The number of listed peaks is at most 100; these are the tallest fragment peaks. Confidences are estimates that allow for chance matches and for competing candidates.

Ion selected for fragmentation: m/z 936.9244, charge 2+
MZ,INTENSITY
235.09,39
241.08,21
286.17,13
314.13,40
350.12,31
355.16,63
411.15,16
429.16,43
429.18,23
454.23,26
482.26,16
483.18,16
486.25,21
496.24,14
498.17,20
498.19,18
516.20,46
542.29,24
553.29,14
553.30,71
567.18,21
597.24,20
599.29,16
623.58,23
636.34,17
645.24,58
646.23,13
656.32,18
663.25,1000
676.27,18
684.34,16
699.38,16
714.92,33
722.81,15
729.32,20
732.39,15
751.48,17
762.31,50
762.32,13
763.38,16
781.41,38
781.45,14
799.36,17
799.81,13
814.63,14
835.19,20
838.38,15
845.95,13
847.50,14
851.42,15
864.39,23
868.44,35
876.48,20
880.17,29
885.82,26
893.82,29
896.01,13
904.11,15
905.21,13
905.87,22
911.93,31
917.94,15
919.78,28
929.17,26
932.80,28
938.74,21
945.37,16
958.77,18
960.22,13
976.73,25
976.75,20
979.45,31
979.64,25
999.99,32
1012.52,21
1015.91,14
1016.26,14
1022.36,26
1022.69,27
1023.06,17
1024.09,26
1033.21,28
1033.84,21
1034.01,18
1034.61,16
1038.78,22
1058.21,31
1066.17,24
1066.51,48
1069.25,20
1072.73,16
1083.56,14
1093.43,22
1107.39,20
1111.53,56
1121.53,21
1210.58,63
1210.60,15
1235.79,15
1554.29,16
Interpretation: VDVPAADLSDQVPDTDSE, 0.90
PTMs: none | Formula: C77H121N19O35 | Theoretical neutral mass: 1871.8272 Da | Precursor mass error: +3.7 ppm | Cleavages seen: 8 of 17 | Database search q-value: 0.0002 | Taxon: Mus musculus | Precursor neutral mass: 1871.834 Da
Fragment annotation: 235.09 y2, 350.12 y3, 663.25 y6, 762.31 y7, 482.26 b5, 553.30 b6, 781.41 b8, 868.44 b9, 1111.53 b11, 1210.60 b12, 645.24 y6-H2O, 286.17 a3, 314.13 internal-PDT, 355.16 internal-PAAD, 429.16 internal-PDTD, 516.20 internal-PDTDS

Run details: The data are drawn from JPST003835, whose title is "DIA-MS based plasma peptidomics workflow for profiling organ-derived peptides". Sample organism: Mus musculus. Recorded for this sample: material: kidney; extract: endogenous peptide extract. Note that the peptides were measured with no protease digestion. Which instrument? timsTOF HT.